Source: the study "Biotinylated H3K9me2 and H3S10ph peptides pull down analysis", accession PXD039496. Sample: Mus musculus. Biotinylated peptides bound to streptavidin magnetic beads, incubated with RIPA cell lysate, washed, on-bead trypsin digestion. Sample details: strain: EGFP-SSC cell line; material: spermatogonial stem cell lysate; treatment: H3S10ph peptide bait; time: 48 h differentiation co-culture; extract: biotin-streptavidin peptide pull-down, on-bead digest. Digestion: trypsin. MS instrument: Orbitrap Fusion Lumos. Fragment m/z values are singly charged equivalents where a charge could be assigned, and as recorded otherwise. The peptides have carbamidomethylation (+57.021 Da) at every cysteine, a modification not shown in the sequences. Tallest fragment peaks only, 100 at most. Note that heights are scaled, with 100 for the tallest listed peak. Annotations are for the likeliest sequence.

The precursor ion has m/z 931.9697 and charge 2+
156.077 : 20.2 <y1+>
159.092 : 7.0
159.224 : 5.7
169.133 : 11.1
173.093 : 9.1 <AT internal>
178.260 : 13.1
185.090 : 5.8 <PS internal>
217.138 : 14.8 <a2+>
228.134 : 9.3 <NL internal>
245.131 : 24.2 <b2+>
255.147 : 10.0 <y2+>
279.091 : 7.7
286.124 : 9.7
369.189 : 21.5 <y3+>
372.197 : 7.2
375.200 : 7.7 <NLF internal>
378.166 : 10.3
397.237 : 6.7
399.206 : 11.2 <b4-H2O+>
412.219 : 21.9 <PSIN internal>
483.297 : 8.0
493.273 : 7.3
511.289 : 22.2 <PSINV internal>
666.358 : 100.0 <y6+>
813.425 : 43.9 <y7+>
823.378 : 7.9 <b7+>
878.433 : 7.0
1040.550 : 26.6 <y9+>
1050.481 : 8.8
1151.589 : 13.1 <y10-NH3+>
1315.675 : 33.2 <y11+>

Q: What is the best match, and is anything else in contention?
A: LMATMFQNLFPSINVH [very strong]